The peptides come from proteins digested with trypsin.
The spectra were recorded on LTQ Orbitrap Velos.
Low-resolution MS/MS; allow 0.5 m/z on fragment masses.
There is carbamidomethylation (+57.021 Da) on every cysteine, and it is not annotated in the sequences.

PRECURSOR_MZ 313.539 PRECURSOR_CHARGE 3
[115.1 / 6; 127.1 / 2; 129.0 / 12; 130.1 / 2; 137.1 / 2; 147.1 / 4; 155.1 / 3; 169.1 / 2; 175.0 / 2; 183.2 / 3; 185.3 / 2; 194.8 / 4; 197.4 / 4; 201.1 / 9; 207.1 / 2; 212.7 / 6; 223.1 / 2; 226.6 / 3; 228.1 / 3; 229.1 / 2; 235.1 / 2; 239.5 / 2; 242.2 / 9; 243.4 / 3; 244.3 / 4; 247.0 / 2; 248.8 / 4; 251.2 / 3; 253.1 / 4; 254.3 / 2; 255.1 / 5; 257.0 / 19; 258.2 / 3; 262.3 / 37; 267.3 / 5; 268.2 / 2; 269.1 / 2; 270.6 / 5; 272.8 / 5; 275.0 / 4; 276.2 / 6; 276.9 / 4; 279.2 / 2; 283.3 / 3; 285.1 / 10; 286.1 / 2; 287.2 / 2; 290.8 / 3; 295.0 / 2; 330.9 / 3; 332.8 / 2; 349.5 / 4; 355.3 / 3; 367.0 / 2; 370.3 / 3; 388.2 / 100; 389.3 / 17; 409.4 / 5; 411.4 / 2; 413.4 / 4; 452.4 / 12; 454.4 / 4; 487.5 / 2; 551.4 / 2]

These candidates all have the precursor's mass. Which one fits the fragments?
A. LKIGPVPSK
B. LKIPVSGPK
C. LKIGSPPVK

The answer is LKIPVSGPK, option B. The matched b and y ions number 8 for A, 13 for B and 6 for C.

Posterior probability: 0.99
Explained peaks:
129.0: y1-H2O
147.1: y1
242.2: b2
355.3: b3
388.2: y4
389.3: y4 isotope
452.4: b4
551.4: b5